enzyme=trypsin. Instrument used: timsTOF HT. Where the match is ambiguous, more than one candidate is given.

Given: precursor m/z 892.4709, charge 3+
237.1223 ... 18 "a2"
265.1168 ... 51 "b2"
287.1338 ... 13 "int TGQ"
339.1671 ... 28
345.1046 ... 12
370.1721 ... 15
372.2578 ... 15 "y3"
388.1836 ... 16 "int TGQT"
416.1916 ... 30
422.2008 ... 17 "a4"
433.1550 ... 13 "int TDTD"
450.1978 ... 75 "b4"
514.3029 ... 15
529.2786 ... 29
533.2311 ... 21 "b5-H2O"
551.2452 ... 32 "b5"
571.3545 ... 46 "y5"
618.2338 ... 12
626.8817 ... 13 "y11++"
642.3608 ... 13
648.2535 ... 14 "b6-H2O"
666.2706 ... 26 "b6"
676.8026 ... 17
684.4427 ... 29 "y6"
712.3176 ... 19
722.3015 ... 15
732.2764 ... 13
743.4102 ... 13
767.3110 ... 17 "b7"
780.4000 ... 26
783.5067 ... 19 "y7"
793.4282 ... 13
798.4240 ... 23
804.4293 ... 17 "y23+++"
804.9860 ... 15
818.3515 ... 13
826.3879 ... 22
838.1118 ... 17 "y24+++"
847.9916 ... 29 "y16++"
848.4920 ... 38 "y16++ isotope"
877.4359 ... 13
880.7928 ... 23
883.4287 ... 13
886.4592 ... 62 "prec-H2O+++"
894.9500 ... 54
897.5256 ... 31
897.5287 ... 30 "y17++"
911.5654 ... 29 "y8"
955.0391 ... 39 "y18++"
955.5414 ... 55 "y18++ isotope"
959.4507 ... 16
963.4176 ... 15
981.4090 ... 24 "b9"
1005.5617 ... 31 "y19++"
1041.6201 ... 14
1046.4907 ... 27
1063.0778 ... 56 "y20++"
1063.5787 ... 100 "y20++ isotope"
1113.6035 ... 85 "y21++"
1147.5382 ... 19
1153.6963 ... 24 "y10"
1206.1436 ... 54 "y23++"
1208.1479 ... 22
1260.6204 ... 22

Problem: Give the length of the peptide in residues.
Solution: Peptide length = 25 residues.

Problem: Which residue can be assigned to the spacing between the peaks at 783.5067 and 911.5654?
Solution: Difference 128.0587, in line with glutamine (Q) (residue mass 128.0586).

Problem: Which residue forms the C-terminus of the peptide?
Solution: Lysine, symbol K.

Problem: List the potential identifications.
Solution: YTGQTDTDVSGQVAVLEQVIAQKPK
Confidence: very strong
Could also be: nothing close